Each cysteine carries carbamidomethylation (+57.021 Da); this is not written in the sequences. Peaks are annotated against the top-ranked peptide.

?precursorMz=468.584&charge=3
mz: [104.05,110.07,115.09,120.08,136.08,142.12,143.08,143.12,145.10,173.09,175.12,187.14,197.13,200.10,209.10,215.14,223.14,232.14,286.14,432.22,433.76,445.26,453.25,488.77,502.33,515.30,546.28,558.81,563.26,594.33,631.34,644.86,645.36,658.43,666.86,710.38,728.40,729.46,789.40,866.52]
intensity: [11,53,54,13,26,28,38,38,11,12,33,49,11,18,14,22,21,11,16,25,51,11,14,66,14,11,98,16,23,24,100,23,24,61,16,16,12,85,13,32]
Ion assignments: 115.09 a_2, 120.08 immonium F, 143.08 b_2, 175.12 y_1, 200.10 b_3, 223.14 y_4++, 232.14 y_2, 286.14 GID internal, 445.26 y_4, 453.25 y_8++, 488.77 y_9++, 546.28 y_10++, 631.34 y_12++, 666.86 y_13++, 789.40 y_7-NH3
Proposed peptide: AAGIDAVVFDRGGR
Confidence: 0.99
Elemental formula: C60H98N20O19; Source protein: Large ribosomal subunit protein uL18 (rplR, Q0RRQ5); Location: 66-79; Organism: Frankia alni; Neutral mass: 1402.730 Da
Likely also present: ITASYHAGVLTLR, 3+, precursor 467.93. Ions: 215.14 b_2, 502.33 y_4, 658.43 y_6, 729.46 y_7, 866.52 y_8

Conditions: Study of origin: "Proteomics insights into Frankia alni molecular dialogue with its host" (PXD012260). The sample comes from Frankia alni ACN14a. Sample conditions: strain: ACN14a. The protease used was trypsin. Instrument of acquisition: Q Exactive.